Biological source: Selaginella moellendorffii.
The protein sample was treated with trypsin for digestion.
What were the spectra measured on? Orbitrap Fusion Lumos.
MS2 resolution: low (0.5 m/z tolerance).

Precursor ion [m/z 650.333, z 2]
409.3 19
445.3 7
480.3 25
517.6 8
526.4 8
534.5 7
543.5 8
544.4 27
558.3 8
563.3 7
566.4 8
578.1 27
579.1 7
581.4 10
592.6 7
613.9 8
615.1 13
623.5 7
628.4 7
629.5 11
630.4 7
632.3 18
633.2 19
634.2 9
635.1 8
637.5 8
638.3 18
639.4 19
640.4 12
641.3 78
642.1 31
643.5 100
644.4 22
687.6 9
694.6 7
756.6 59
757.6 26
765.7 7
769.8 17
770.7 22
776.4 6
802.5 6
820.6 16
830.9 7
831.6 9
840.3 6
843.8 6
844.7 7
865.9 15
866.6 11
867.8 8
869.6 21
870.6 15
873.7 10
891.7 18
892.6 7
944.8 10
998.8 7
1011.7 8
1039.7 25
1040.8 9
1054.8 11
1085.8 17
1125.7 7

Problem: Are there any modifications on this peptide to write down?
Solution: The answer is no.

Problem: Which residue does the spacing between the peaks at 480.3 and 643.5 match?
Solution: The interval measures 163.2 and matches tyrosine (Y), residue mass 163.1.

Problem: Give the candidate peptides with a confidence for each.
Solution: VDSELIYAYAR
Chance of being right: 99%

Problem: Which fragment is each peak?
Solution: y3 (409.3) | y4 (480.3) | y5 (643.5) | y6 (756.6) | y7 (869.6) | y8 (998.8) | y9 (1085.8) | y9^2+ (543.5) | b5 (544.4) | b7 (820.6) | b9 (1054.8) | b10 (1125.7) | b5-H2O (526.4) | b7-H2O (802.5) | b8-H2O (873.7) | a6 (629.5) | p-H2O^2+ (641.3) | y5 isotope (644.4) | y6 isotope (757.6) | y7 isotope (870.6)

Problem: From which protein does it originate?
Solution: Clathrin heavy chain (SELMODRAFT_149750, D8RTG1), residues 1183 to 1193 (not unique: other genes encoding it, 1).